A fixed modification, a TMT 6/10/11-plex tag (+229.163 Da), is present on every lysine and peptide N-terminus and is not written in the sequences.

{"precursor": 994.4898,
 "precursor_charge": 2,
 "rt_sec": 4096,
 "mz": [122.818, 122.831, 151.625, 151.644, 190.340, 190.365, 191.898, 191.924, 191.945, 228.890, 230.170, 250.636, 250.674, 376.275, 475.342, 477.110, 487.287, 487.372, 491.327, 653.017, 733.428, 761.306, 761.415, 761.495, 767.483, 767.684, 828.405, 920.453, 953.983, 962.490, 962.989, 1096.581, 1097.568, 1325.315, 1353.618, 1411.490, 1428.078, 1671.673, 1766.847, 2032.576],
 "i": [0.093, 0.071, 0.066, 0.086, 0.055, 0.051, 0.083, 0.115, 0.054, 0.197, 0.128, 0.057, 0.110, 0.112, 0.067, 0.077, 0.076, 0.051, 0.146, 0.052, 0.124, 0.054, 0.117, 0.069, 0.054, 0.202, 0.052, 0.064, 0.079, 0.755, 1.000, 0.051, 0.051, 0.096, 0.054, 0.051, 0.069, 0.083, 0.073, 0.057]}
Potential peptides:
1. SM(+15.99)QGQDFTDEEVK, probability 90%
Chemical formula: C78[13C]8H136N18[15N]2O31S; Calculated monoisotopic mass: 1986.9610 Da; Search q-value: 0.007; Organism: Lacticaseibacillus rhamnosus; Neutral mass: 1986.965 Da; Order taken from the database: S1-D6, F7-D9
Annotated peaks: 230.170 intact tag, 376.275 y1, 475.342 y2, 733.428 y4, 828.405 b6-CH4SO, 962.490 precursor-CH4SO++, 962.989 precursor-CH4SO++ isotope, 1096.581 y7

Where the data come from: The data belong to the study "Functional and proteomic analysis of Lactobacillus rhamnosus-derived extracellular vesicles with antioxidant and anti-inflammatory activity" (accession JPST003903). Species: Lacticaseibacillus rhamnosus. Sample conditions: strain: BS-Pro-8 (KCTC 15876BP); material: bacterial vesicles (extracellular vesicles and cell-derived vesicles, pooled); method: TMT 6-plex, nano-LC C18, Orbitrap Exploris 480; tmt channels: extracellular vesicles and cell-derived vesicles. The sample was digested using trypsin. Peptides were fragmented with HCD.